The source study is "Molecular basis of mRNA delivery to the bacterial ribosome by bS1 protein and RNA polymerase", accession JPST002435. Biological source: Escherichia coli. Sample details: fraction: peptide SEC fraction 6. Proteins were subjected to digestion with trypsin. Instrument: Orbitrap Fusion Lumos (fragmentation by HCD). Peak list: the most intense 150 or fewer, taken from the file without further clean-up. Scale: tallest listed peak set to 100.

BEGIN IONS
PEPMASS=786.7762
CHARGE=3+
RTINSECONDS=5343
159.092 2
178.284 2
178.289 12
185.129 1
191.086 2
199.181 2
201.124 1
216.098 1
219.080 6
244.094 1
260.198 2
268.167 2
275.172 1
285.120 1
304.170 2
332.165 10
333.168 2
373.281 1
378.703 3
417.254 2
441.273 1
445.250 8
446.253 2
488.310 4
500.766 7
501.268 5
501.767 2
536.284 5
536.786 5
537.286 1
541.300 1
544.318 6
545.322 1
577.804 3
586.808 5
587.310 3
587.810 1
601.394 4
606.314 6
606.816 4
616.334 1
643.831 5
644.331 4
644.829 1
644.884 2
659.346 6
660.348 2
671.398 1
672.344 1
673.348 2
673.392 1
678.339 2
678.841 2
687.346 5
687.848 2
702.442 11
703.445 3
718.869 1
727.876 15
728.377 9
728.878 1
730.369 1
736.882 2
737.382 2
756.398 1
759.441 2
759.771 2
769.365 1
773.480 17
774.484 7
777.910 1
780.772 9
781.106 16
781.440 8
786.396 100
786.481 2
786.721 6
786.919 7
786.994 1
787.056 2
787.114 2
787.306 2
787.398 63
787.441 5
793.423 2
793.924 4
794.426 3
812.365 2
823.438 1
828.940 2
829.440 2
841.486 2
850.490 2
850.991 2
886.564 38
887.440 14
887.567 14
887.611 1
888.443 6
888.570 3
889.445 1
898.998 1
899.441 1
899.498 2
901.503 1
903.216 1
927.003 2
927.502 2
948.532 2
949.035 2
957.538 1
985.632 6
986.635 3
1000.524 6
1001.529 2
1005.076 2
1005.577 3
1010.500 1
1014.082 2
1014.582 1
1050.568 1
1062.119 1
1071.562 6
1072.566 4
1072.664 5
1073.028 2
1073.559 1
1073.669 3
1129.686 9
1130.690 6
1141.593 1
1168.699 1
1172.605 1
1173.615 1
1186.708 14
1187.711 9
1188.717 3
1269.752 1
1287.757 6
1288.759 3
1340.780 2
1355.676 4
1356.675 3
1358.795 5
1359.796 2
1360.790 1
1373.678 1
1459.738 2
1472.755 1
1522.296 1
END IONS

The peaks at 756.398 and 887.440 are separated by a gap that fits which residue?
The gap amounts to 131.042; the matching residue is methionine (M) at residue mass 131.040.

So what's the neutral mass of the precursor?
Mass (neutral) 2357.307 Da, computed as (m/z − 1.00728) × 3.

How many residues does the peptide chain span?
The peptide has 23 residues.

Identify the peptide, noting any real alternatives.
M[Oxidation]ALIVDPMLATGGSVIATIDLLK (high, 99%)

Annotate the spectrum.
886.564  y8
773.480  y7
781.106  prec-NH3+++
887.440  b8
887.567  y8 isotope
1186.708  y12
702.442  y6
332.165  b3
780.772  prec-H2O+++
1129.686  y11
1187.711  y12 isotope
781.440  prec-NH3+++ isotope
445.250  b4
774.484  y7 isotope
985.632  y9
1071.562  b10
219.080  b2
1000.524  b9
1287.757  y13
888.443  b8 isotope
1130.690  y11 isotope
544.318  b5
659.346  b6
1072.664  y10
1358.795  y14
488.310  y4
601.394  y5
1072.566  b10 isotope
1355.676  b14-H2O
986.635  y9 isotope
1288.759  y13 isotope
703.445  y6 isotope
1356.675  b14-H2O isotope
1005.577  y20-H2O++ isotope
1188.717  y12 2nd isotope
1073.669  y10 isotope
888.570  y8 2nd isotope
660.348  b6 isotope
1359.796  y14 isotope
948.532  y19-H2O++
949.035  y19-H2O++ isotope
446.253  b4 isotope
333.168  b3 isotope
304.170  a3
850.490  y17++
841.486  y17-H2O++
1001.529  b9 isotope
1005.076  y20-H2O++
268.167  b3-CH4SO
260.198  y2
417.254  a4
191.086  a2
850.991  y17++ isotope
899.498  y18-NH3++
1340.780  y14-H2O
1014.082  y20++
1269.752  y13-H2O
1172.605  b11
1472.755  b15
823.438  b8-CH4SO
1062.119  y21-NH3++
1373.678  b14
216.098  int. TGG
1168.699  y12-H2O
441.273  int. LIVD
545.322  b5 isotope
889.445  b8 2nd isotope
1360.790  y14 2nd isotope
373.281  y3
756.398  b7
185.129  int. AL
1014.582  y20++ isotope
898.998  y18-H2O++
957.538  y19++
1173.615  b11 isotope

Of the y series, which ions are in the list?
y2, y3, y4, y5, y6, y7, y8, y9, y10, y11, y12, y13, y14, y17, y19 and y20.

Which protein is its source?
Uracil phosphoribosyltransferase (upp, P0A8F2), residues 125 to 147.

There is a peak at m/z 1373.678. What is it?
The signal at m/z 1373.678 corresponds to b14, namely the first 14 residues (MALIVDPMLATGGS), charge 1+.